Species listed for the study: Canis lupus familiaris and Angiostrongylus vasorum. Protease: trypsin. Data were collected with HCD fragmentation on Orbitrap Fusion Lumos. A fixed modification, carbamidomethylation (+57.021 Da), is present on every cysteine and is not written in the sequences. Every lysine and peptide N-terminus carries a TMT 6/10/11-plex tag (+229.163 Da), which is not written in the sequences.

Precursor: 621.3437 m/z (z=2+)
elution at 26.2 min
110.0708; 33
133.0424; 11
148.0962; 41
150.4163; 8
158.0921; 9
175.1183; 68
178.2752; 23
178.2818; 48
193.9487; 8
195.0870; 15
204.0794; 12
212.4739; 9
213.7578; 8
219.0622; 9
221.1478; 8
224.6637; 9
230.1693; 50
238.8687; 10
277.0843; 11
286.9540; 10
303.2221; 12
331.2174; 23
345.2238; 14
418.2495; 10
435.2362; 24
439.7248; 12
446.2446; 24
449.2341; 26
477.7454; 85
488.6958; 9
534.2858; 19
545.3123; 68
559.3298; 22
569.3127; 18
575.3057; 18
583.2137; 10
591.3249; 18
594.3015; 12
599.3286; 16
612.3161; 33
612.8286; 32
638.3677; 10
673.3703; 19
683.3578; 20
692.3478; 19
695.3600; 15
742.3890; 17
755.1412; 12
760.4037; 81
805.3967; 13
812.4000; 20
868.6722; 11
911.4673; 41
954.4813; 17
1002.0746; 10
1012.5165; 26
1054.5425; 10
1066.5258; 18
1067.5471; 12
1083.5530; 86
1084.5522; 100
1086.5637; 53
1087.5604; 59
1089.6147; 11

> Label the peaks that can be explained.
110.0708 -> imm(H); 158.0921 -> y1-NH3; 175.1183 -> y1; 230.1693 -> intact tag; 303.2221 -> a1; 331.2174 -> b1; 345.2238 -> y3; 449.2341 -> b6²⁺; 477.7454 -> b7²⁺; 534.2858 -> b8²⁺; 559.3298 -> b3; 569.3127 -> y5; 612.8286 -> parent-NH3²⁺; 673.3703 -> b4; 683.3578 -> y6; 742.3890 -> b5-H2O; 760.4037 -> b5; 812.4000 -> y7; 911.4673 -> y8; 954.4813 -> b7

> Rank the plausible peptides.
TVENSHGLR (confidence 0.99)

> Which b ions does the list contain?
b1, b3, b4, b5, b6, b7 and b8.

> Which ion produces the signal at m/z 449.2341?
Ion: b6²⁺. m/z: 449.2341. Corresponds to the first 6 residues (TVENSH), charge 2+.

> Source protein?
C4a anaphylatoxin (LOC481722, A0A8P0PB17, Canis lupus), residues 330 to 338; it is shared, with other genes numbering 1.